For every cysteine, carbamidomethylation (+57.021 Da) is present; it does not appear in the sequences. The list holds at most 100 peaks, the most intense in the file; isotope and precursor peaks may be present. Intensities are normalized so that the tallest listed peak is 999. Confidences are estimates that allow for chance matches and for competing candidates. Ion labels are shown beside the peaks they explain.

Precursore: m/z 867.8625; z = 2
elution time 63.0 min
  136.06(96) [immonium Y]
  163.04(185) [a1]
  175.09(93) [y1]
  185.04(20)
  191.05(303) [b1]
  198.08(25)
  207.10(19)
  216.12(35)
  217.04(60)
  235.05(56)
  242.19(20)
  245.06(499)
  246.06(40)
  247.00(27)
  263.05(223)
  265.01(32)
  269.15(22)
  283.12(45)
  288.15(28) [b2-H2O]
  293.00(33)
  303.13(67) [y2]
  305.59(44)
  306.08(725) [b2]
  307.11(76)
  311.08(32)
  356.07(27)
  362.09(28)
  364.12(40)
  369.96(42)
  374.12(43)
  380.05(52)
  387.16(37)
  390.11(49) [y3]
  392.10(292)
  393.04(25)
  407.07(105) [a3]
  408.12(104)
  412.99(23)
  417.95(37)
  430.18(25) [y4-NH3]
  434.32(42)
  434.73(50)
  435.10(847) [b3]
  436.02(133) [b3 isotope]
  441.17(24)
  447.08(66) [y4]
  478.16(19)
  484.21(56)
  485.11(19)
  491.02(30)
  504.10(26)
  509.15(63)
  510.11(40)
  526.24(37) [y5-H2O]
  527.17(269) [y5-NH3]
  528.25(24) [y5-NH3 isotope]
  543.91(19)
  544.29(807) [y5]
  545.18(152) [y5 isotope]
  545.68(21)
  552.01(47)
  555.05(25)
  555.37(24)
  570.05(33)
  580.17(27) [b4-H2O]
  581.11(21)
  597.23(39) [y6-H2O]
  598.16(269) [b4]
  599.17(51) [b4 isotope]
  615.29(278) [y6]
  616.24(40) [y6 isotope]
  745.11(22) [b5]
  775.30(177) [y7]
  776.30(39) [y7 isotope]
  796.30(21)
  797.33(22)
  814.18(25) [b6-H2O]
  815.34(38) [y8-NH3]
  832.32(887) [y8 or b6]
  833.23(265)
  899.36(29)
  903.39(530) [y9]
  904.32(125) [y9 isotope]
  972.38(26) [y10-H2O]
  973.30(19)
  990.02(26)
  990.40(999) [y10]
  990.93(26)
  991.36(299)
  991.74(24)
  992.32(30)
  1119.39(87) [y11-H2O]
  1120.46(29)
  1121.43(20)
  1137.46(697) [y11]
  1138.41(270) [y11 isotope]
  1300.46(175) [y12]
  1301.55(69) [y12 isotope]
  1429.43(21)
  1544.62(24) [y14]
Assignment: (carb)-FDEYFSAGCAPGSQR 90%
Formula: C74H103N21O26S
Theoretical neutral mass: 1733.7104 Da
Explained intensity: 72%
Cleavages seen: 13 of 14
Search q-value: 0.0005
Measured neutral mass: 1733.710 Da
Order not shown by the fragments: A7-G8

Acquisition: enzyme=trypsin. The data were collected using HCD fragmentation. Low-resolution MS/MS; allow 0.5 m/z on fragment masses.